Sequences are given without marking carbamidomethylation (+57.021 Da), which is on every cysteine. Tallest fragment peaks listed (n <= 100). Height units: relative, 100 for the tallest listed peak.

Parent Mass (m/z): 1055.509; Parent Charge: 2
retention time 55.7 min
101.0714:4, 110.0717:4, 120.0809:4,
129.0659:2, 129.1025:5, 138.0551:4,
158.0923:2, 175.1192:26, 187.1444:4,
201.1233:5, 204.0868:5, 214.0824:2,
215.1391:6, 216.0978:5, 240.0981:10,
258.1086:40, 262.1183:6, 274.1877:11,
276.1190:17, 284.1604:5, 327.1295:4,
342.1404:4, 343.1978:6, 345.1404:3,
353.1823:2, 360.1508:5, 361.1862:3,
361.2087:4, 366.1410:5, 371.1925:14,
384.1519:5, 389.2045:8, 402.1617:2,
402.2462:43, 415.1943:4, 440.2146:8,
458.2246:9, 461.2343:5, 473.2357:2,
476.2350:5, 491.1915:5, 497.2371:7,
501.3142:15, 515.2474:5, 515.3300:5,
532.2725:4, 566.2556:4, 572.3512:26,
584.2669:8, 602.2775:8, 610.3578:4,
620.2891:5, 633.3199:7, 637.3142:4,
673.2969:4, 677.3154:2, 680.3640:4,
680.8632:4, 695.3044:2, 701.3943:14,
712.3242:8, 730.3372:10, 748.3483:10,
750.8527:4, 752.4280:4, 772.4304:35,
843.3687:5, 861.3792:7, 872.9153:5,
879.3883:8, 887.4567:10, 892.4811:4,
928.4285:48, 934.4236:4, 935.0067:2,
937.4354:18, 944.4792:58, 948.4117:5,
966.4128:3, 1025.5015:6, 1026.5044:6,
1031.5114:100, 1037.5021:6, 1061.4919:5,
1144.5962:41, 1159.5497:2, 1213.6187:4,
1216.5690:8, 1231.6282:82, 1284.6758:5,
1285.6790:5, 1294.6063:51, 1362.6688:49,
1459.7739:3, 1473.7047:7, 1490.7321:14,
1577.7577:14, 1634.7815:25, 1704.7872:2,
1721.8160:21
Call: SSTLSGSQMSLSGDAEAVQVR
How sure: secure
Also possible: n/a
Formula: C84H144N26O35S
Calculated monoisotopic mass: 2109.0008 Da
Protein: Synaptotagmin-like protein 1 (SYTL1, Q8IYJ3)
Position in protein: 247-267
Labelled peaks: y1 175.1192; y2 274.1877; y3 402.2462; y4 501.3142; y5 572.3512; y6 701.3943; y7 772.4304; y8 887.4567; y9 944.4792; y10 1031.5114; y11 1144.5962; y12 1231.6282; y13 1362.6688; y14 1490.7321; y15 1577.7577; y16 1634.7815; y17 1721.8160; b3 276.1190; b4 389.2045; b5 476.2350; b7 620.2891; b8 748.3483; b9 879.3883; b10 966.4128; y1-NH3 158.0923; y12-H2O 1213.6187; y14-NH3 1473.7047; y17-NH3 1704.7872; b3-H2O 258.1086; b4-H2O 371.1925; b5-H2O 458.2246; b6-H2O 515.2474; b7-H2O 602.2775; b8-H2O 730.3372; b9-H2O 861.3792; b10-H2O 948.4117; b11-H2O 1061.4919; a4 361.2087; internal-TL-CO 187.1444; internal-LS 201.1233; internal-TL 215.1391; internal-SQ 216.0978; internal-SGSQ 360.1508; Imm-Q 101.0714

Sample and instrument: Species sampled: Homo sapiens. Recorded for this sample: material: bladder tissue; method: LC-MS/MS, Q Exactive HF. The fragmentation method was HCD.